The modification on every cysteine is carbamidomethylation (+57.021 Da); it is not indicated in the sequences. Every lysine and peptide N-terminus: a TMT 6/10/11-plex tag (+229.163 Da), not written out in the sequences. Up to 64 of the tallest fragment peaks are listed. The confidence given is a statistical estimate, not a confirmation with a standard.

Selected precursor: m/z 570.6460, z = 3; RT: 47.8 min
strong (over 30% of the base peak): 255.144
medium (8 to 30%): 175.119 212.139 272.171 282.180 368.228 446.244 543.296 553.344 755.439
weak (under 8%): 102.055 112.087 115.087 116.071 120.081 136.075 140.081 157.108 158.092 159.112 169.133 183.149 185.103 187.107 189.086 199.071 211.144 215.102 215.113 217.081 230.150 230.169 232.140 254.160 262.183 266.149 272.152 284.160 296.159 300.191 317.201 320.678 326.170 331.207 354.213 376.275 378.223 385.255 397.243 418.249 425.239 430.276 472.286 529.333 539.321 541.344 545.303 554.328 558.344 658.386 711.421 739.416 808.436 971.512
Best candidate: SEPPVSEPLDVVGR
Probability correct: 0.99
Other candidates: nothing close
Elemental formula: C72[13C]4H125N18[15N]O25
Theoretical neutral mass: 1708.9199 Da
Bonds covered: 11 of 13
Species: Mus musculus
Neutral mass: 1708.916 Da
Labelled peaks: y1 +R (175.12), y2 +G (232.14), y3 +V (331.21), y4 +V (430.28), y5 +D (545.30), y6 +L (658.39), y7 +P (755.44), y7^2 (378.22), y9 +SE (971.51), b1 +S (317.20), b2 +E (446.24), b3 +P (543.30), b5 +PV (739.42), y1-18 (157.11), y1-17 (158.09), y2-17 (215.11), b6-18 (808.44), a2 (418.25), a5 (711.42), int PVS-18 (266.15), int PVS (284.16), int PLD (326.17), int PLDV (425.24), imm. E (102.06), imm. R-17 (112.09), intact tag (230.17)

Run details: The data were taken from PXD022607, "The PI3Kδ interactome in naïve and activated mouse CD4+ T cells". Derived from Mus musculus. Sample details: material: CD4+ T cell blasts; extract: streptavidin affinity purification; mixed: p110δ-AviTag vs control pull-down, unstimulated vs TCR-stimulated. Digestion of the proteins employed trypsin. Data were collected with HCD fragmentation on Q Exactive Plus.